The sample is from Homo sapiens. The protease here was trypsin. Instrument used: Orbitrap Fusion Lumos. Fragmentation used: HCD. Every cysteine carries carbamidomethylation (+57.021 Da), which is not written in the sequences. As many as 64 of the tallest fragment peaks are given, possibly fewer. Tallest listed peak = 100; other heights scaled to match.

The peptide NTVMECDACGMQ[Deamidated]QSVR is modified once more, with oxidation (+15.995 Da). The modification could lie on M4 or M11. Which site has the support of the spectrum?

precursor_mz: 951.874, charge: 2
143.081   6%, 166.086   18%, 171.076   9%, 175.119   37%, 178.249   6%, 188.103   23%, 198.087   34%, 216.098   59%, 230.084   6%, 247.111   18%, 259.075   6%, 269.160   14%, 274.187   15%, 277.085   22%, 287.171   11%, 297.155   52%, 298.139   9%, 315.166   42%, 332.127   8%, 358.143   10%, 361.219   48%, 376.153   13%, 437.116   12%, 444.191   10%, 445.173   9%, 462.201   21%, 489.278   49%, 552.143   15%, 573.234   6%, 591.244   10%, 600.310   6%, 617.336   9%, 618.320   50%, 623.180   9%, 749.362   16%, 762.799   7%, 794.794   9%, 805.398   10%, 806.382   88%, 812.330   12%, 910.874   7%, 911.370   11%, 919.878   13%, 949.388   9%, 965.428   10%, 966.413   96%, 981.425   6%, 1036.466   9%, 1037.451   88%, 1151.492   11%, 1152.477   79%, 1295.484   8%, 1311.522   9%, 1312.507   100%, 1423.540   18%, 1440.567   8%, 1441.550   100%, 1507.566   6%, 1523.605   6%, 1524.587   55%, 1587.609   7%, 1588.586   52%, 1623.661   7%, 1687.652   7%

The modification is located at M4, i.e. NTVM[Oxidation]ECDACGMQ[Deamidated]QSVR. The ion evidence from y8 at 966.413, y11 at 1312.507 and y12 at 1441.550 matches a modified M4 and not a modification on M11.

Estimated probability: 0.95
Annotated peaks: 175.119 y1, 274.187 y2, 361.219 y3, 489.278 y4, 618.320 y5, 749.362 y6, 806.382 y7, 966.413 y8, 1037.451 y9, 1152.477 y10, 1312.507 y11, 1441.550 y12, 1588.586 y13, 794.794 y13(2+), 1687.652 y14, 216.098 b2, 315.166 b3, 462.201 b4, 591.244 b5, 600.310 y5-H2O, 949.388 y8-NH3, 1295.484 y11-NH3, 1423.540 y12-H2O, 1524.587 y13-CH4SO, 762.799 y13-CH4SO(2+), 1623.661 y14-CH4SO, 198.087 b2-H2O, 297.155 b3-H2O, 298.139 b3-NH3, 444.191 b4-H2O, 445.173 b4-NH3, 573.234 b5-H2O, 188.103 a2, 287.171 a3, 919.878 precursor-CH4SO(2+), 247.111 int VM[Oxidation], 259.075 int M[Oxidation]E-H2O, 277.085 int M[Oxidation]E, 358.143 int VM[Oxidation]E-H2O, 376.153 int VM[Oxidation]E, 437.116 int M[Oxidation]EC, 552.143 int M[Oxidation]ECD